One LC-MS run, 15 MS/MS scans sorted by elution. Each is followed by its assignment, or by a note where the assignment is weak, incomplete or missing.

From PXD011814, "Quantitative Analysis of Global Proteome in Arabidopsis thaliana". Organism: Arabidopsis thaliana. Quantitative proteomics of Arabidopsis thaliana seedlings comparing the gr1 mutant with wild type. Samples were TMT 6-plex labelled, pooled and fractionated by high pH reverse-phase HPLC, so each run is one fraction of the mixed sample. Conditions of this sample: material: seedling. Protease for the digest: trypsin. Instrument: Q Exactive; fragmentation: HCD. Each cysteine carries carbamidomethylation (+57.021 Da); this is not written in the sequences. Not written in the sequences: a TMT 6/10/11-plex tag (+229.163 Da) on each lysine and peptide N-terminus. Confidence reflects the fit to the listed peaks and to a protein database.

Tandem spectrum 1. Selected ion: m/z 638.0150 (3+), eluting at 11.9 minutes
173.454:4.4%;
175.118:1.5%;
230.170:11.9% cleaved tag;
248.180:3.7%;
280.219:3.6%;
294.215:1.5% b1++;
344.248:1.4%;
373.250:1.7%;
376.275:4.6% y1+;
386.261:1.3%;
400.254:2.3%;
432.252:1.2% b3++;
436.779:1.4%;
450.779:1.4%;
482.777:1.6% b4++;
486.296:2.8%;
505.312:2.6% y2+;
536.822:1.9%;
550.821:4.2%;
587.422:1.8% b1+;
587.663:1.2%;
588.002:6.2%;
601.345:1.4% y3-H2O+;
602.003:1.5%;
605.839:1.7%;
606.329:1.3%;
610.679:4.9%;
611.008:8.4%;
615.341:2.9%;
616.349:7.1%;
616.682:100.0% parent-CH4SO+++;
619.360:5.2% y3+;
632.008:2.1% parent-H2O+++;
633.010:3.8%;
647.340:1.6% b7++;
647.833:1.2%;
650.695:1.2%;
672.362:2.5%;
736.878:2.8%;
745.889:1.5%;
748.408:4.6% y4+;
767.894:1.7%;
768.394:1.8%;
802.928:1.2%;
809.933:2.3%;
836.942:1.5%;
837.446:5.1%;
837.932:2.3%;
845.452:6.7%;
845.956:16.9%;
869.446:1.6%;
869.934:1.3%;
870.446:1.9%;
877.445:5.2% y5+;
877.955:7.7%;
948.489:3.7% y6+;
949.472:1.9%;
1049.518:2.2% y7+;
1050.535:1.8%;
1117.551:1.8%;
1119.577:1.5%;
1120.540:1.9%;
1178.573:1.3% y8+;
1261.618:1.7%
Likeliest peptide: KM(ox)ETAEENEK
ID confidence: 0.90
Modified residues: oxidation on M2
Calculated mass: 1911.0228 Da
Mass error: +0.2 ppm
Intensity explained: 52%
Cleavages seen: 9 of 9

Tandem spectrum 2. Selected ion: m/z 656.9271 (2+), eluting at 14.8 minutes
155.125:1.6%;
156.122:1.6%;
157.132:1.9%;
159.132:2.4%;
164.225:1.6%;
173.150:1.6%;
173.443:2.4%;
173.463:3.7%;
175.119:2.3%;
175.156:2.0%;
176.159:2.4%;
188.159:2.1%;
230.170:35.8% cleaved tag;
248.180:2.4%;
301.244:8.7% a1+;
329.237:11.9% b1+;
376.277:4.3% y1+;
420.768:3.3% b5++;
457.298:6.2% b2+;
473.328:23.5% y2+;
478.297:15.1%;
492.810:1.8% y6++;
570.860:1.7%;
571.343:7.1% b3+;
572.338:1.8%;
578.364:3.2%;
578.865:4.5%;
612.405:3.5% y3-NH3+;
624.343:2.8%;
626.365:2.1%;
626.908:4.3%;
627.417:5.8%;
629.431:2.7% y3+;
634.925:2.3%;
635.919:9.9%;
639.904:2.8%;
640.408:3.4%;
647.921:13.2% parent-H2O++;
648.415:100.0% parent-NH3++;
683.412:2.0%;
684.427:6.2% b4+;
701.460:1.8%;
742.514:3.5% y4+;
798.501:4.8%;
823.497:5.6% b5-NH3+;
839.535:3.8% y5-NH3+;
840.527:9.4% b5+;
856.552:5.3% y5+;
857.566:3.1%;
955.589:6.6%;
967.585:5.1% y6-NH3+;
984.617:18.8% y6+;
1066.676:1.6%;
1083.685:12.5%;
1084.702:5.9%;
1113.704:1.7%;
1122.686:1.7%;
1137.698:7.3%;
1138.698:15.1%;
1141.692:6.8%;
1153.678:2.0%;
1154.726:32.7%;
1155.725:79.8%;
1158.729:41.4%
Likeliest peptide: VQNIRPK
ID confidence: 0.99
Modified residues: only the fixed ones
Calculated mass: 1311.8392 Da
Mass error: +0.3 ppm
Intensity explained: 47%
Cleavages seen: 6 of 6

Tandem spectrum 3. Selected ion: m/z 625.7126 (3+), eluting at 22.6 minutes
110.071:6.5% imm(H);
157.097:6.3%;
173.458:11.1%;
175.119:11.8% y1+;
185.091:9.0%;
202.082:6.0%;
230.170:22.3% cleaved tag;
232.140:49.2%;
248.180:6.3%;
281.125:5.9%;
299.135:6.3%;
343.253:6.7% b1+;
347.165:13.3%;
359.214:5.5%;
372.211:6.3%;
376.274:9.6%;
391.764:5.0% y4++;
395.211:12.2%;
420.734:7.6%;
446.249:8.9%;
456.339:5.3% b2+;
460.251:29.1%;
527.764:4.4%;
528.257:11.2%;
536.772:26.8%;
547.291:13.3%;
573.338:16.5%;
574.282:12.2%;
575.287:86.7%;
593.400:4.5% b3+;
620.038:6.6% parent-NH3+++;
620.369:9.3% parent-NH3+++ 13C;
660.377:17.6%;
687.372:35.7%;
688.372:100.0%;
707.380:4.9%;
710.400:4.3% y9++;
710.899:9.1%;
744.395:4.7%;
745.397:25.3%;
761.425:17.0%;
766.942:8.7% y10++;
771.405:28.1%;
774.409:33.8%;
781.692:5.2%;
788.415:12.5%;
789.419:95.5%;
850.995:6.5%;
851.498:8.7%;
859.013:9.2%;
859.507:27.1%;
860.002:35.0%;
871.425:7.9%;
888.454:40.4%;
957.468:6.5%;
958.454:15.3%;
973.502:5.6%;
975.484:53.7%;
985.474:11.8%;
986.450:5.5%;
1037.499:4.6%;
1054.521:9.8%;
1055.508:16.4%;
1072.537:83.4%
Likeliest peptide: LLHLEEELHKR
ID confidence: 0.90
Modified residues: only the fixed ones
Calculated mass: 1874.1144 Da
Mass error: +0.9 ppm
Intensity explained: 8%
Cleavages seen: 5 of 10

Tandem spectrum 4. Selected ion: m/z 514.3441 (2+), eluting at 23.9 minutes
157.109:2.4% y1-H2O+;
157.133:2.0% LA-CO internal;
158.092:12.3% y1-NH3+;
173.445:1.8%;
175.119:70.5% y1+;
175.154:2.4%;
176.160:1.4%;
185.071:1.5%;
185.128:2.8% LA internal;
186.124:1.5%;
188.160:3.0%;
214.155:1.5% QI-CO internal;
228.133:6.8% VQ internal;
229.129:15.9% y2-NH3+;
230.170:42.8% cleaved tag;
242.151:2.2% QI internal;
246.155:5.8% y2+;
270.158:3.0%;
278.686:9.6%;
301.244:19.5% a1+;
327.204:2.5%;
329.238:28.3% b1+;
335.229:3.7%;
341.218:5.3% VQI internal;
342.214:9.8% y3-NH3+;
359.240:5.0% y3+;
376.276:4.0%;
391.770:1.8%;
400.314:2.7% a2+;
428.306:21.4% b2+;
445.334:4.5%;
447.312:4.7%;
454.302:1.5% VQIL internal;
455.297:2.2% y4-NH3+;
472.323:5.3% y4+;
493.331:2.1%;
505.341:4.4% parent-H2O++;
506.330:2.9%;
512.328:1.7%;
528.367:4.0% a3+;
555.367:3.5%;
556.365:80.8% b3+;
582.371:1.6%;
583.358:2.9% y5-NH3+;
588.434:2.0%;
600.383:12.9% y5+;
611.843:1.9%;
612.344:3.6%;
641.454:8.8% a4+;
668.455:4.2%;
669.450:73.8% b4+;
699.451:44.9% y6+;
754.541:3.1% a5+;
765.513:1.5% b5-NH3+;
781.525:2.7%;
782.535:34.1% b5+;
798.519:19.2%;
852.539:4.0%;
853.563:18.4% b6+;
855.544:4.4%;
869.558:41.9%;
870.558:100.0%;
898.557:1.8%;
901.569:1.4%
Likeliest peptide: VVQILAR
ID confidence: 0.99
Modified residues: only the fixed ones
Calculated mass: 1026.6753 Da
Mass error: -1.6 ppm
Intensity explained: 69%
Cleavages seen: 6 of 6

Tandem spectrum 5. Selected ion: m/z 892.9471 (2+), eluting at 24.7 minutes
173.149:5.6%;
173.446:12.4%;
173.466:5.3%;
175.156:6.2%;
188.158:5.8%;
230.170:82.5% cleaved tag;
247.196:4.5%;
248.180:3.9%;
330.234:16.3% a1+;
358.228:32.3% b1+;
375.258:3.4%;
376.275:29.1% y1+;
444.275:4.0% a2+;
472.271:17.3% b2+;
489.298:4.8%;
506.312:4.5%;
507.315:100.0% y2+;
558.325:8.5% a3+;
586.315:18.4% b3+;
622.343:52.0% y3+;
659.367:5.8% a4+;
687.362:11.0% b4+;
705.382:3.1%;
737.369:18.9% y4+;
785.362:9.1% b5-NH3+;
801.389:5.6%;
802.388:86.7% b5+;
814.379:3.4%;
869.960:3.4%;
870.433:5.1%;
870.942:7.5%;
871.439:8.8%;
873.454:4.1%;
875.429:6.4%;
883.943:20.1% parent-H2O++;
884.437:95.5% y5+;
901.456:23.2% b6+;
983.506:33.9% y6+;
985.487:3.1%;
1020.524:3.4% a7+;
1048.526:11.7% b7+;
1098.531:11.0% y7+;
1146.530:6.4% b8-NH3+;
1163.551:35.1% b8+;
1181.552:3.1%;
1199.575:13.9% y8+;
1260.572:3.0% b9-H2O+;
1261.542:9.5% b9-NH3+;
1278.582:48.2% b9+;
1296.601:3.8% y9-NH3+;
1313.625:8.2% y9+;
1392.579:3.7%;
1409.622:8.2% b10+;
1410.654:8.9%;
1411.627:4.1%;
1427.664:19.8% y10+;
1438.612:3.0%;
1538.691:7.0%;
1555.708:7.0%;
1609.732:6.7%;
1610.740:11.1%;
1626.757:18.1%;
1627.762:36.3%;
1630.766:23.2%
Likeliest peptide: QNNTDVFDDMK
ID confidence: 0.99
Modified residues: only the fixed ones
Calculated mass: 1783.8816 Da
Mass error: -1.1 ppm
Intensity explained: 78%
Cleavages seen: 10 of 10

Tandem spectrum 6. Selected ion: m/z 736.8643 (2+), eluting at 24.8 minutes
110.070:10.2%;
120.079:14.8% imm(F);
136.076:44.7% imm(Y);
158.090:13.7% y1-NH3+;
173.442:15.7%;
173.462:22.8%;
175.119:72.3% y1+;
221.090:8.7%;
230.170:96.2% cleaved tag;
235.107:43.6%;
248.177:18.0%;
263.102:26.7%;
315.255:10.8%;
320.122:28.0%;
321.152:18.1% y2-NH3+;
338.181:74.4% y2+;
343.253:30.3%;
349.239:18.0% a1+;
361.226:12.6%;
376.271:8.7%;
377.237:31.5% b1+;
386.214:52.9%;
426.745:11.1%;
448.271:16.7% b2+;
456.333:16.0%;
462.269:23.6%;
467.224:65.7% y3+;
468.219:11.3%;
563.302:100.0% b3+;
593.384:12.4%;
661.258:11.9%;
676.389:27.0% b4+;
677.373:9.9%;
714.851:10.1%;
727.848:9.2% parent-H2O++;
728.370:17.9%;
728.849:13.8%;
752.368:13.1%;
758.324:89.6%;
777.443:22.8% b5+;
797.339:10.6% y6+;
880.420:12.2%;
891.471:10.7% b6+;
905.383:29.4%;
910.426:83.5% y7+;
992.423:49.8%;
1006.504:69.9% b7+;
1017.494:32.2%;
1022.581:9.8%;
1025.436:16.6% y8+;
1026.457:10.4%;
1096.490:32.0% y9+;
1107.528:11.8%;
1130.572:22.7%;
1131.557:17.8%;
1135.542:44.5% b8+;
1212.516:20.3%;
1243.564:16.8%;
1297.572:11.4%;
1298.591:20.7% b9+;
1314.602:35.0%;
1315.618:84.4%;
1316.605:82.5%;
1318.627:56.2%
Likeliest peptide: FADLTNDEYR
ID confidence: 0.99
Modified residues: only the fixed ones
Calculated mass: 1471.7146 Da
Mass error: -0.4 ppm
Intensity explained: 47%
Cleavages seen: 9 of 9

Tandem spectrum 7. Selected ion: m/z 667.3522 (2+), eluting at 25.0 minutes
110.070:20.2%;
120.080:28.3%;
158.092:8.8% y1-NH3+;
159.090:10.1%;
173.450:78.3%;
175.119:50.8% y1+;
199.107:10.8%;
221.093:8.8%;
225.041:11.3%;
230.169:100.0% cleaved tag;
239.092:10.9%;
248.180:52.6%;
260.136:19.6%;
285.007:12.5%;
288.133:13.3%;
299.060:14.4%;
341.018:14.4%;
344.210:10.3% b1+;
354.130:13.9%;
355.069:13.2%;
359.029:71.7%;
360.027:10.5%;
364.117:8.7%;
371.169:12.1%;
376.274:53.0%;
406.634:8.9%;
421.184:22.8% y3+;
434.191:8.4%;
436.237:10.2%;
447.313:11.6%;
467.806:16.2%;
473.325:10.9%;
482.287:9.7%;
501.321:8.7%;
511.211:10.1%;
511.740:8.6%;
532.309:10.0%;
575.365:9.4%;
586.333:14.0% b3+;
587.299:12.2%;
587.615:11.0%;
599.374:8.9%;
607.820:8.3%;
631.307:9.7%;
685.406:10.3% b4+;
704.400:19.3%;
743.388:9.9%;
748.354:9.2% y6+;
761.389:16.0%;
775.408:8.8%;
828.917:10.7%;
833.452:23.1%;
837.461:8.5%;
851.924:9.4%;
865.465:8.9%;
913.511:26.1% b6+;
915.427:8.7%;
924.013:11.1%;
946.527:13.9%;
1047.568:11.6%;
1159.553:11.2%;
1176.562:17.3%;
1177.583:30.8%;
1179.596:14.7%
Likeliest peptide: NLEVIDMDR
ID confidence: 0.90
Modified residues: only the fixed ones
Calculated mass: 1332.6910 Da
Mass error: -0.9 ppm
Intensity explained: 22%
Cleavages seen: 5 of 8

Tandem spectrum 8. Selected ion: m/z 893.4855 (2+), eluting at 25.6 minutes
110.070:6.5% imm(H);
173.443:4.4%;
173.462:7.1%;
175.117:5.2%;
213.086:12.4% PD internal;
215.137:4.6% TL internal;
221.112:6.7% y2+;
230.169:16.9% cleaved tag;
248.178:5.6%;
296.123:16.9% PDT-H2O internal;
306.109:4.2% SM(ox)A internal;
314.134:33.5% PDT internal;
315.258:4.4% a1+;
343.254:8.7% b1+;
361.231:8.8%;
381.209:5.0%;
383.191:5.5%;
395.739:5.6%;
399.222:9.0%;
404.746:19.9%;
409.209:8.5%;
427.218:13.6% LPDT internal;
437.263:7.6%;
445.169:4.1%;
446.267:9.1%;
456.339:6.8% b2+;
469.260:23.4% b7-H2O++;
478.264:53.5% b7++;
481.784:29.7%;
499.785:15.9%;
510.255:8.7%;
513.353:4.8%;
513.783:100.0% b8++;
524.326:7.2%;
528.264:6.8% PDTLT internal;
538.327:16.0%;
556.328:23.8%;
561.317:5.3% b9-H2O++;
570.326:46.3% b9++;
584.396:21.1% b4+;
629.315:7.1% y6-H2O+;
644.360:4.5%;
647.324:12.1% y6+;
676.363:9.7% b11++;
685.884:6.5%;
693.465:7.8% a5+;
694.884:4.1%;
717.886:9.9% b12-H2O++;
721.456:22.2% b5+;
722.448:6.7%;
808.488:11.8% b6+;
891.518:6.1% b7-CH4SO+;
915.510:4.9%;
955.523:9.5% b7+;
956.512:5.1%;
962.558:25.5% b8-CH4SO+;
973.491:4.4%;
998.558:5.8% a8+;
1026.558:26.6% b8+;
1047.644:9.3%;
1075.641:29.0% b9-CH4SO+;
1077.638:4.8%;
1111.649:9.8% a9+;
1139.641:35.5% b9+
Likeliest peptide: IIGAHSM(ox)ALPDTLTT
ID confidence: 0.99
Modified residues: oxidation on M7
Calculated mass: 1784.9545 Da
Mass error: +1.1 ppm
Intensity explained: 70%
Cleavages seen: 10 of 14

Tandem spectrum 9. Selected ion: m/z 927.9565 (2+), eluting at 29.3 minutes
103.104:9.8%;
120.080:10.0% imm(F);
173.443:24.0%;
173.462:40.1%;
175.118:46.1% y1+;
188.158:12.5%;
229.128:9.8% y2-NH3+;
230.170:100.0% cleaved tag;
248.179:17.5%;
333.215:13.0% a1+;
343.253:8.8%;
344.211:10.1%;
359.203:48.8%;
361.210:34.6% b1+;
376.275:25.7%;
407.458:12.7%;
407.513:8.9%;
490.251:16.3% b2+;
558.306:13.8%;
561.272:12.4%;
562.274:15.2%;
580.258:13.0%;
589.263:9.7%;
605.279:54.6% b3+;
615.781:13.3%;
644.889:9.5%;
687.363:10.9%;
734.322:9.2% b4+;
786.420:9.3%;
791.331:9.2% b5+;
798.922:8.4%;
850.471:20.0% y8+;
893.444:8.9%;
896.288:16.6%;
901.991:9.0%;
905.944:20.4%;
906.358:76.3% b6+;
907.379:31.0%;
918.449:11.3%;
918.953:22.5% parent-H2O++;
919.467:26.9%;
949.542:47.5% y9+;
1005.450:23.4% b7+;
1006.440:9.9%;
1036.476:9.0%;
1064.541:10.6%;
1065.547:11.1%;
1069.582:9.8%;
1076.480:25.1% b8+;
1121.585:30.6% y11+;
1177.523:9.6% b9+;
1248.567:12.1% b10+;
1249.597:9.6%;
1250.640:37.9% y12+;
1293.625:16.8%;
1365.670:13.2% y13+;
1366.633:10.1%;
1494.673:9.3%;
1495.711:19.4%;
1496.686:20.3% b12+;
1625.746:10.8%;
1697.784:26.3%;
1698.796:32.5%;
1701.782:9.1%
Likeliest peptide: MEDEGDVATAFTLAR
ID confidence: 0.99
Modified residues: only the fixed ones
Calculated mass: 1853.9032 Da
Mass error: -2.6 ppm
Intensity explained: 50%
Cleavages seen: 12 of 14

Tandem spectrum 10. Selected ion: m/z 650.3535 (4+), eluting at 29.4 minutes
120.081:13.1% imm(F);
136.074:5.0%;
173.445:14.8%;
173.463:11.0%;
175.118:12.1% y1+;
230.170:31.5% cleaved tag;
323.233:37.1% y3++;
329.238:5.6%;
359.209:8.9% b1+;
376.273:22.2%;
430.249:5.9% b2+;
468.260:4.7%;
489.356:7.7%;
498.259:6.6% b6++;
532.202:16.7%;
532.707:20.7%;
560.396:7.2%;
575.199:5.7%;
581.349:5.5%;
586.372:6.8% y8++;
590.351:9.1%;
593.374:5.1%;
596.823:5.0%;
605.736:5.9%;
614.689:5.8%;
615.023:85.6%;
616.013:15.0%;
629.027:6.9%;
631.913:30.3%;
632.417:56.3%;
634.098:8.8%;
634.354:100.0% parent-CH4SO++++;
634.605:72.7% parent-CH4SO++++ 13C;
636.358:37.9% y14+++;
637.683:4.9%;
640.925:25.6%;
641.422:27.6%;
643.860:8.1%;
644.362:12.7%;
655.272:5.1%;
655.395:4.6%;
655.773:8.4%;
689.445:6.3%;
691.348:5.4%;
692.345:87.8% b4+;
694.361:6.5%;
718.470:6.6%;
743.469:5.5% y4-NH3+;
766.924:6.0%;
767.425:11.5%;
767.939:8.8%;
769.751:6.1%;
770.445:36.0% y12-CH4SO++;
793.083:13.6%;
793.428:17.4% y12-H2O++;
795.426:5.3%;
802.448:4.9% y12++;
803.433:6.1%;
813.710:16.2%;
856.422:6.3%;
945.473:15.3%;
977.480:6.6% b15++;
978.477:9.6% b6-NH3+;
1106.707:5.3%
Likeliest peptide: EAFDFRPGMM(ox)AINLDLKR
ID confidence: 0.50
Competing matches: EAFDFRPGM(ox)MAINLDLKR (confidence 0.40)
Localization is not certain.

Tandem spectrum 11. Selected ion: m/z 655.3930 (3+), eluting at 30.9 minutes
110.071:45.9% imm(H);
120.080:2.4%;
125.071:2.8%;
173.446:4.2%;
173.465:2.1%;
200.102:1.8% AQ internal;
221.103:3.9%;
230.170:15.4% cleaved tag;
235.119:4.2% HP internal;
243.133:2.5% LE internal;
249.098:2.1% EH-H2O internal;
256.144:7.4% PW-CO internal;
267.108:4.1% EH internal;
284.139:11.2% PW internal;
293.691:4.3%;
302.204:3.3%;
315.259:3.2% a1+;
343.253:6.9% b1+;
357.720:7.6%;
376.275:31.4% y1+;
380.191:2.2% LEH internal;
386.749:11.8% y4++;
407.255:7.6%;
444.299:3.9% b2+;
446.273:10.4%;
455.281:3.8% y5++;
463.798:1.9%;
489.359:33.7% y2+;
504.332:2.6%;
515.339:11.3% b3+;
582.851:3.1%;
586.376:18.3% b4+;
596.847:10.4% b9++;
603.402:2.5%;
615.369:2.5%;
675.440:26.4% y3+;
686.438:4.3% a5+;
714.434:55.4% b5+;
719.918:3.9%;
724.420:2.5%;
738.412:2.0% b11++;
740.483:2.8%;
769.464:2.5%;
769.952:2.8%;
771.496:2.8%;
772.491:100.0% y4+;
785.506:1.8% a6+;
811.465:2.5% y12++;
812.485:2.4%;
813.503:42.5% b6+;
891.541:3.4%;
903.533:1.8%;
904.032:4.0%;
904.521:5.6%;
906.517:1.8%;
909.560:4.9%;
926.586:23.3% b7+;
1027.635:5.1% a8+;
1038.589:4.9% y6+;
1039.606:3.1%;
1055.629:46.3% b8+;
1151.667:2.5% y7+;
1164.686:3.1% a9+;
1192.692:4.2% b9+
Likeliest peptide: ITAAQVLEHPWIK
ID confidence: 0.99
Modified residues: only the fixed ones
Calculated mass: 1963.1661 Da
Mass error: -4.5 ppm
Intensity explained: 84%
Cleavages seen: 12 of 12

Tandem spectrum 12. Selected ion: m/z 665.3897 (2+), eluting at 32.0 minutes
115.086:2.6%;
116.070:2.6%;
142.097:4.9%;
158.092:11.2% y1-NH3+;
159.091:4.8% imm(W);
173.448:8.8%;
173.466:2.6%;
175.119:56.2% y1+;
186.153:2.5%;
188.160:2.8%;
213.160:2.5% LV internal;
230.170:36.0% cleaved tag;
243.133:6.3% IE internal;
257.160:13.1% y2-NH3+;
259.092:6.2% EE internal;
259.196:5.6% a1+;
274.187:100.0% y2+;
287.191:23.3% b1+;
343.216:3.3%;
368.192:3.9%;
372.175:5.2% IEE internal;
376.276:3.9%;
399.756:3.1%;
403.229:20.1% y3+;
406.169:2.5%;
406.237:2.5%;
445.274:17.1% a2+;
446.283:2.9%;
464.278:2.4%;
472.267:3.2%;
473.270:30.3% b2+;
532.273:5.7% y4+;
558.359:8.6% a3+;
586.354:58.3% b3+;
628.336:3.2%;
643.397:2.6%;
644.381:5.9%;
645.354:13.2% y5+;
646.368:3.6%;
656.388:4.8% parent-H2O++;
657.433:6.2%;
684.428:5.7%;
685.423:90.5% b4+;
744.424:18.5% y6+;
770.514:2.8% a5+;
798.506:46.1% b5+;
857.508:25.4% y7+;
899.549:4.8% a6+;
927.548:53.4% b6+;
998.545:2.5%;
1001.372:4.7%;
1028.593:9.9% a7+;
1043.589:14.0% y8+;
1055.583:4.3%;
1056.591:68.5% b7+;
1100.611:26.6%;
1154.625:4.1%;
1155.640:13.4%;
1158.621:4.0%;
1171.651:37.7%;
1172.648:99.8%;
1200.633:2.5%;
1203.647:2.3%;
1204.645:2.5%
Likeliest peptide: GWLVIEEVR
ID confidence: 0.99
Modified residues: only the fixed ones
Calculated mass: 1328.7655 Da
Mass error: -0.5 ppm
Intensity explained: 73%
Cleavages seen: 8 of 8

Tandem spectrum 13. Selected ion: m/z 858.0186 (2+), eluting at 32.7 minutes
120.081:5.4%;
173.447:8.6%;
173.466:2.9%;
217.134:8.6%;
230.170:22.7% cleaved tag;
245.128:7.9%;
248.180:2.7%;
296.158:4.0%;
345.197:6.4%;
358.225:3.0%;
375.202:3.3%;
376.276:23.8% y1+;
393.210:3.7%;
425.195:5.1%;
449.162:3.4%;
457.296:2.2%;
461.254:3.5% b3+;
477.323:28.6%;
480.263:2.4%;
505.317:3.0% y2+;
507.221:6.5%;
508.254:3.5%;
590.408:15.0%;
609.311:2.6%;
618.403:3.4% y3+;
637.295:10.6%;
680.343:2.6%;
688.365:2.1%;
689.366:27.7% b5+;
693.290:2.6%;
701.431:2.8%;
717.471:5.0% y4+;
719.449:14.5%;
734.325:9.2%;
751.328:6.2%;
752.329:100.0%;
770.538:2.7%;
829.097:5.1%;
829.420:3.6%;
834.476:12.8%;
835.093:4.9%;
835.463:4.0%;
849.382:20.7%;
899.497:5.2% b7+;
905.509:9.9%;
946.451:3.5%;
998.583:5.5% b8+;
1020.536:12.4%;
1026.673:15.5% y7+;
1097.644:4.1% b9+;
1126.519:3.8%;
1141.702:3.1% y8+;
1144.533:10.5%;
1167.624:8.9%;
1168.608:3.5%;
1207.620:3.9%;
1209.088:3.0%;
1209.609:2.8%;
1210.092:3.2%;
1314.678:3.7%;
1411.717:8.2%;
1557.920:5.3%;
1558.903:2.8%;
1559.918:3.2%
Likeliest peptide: GSSIDPLVVLEK
ID confidence: 0.99
Modified residues: only the fixed ones
Calculated mass: 1714.0282 Da
Mass error: -3.3 ppm
Intensity explained: 23%
Cleavages seen: 8 of 11
Apparently also in the isolation window: DYEDPPPTPFFDAEELTK [z=3] - y2+ 477.323, y3+ 590.408, y4+ 719.449, b4+ 752.329, b5+ 849.382, b8+ 1144.533

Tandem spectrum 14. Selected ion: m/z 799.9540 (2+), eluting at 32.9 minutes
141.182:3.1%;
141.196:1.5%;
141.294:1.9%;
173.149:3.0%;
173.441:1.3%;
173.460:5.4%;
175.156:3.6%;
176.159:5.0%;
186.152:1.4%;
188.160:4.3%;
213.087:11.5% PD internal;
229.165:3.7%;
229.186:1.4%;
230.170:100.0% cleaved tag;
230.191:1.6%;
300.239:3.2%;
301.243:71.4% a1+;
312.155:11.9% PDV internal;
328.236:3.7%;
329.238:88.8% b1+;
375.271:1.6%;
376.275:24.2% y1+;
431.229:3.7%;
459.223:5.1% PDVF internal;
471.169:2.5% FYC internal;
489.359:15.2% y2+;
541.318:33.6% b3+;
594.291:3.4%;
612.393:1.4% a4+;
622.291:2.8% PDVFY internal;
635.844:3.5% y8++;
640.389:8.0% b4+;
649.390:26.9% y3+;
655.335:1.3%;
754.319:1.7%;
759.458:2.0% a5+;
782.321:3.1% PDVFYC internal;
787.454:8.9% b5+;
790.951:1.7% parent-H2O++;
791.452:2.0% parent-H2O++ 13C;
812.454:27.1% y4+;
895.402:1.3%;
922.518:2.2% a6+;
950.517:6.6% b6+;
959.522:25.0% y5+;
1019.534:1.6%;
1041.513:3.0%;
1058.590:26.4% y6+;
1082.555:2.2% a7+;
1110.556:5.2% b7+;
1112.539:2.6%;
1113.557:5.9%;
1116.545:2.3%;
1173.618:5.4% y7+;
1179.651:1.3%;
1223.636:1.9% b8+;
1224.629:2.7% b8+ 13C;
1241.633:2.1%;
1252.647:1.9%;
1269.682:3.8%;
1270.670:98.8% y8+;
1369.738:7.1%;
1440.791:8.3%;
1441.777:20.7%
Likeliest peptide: VPDVFYCLK
ID confidence: 0.99
Modified residues: only the fixed ones
Calculated mass: 1597.8944 Da
Mass error: -0.6 ppm
Intensity explained: 84%
Cleavages seen: 8 of 8

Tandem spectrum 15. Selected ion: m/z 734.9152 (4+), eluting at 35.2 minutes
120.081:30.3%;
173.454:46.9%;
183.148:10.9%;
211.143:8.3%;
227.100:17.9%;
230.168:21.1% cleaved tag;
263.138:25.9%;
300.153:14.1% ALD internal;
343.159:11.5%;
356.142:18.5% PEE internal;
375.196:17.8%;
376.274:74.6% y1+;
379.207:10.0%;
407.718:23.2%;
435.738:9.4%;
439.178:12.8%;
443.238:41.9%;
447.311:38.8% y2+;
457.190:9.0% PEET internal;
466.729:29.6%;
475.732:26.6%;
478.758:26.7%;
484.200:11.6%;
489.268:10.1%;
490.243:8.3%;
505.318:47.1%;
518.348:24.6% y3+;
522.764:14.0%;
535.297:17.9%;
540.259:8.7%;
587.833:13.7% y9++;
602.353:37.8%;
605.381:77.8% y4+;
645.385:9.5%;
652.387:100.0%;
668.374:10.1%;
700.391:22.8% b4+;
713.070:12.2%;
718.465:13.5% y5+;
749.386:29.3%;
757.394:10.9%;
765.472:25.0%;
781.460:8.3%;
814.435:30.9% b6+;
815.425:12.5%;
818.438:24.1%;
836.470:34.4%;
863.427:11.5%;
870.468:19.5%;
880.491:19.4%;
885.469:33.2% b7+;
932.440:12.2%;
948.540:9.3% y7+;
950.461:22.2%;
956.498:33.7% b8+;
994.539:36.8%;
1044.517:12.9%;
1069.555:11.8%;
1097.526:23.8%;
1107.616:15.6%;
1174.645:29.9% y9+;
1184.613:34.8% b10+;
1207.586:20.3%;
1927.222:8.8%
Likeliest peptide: EMPIGGAALDLVGVPLPEETISAAK
ID confidence: 0.99
Modified residues: only the fixed ones
Calculated mass: 2935.6346 Da
Mass error: -1.0 ppm
Intensity explained: 33%
Cleavages seen: 12 of 24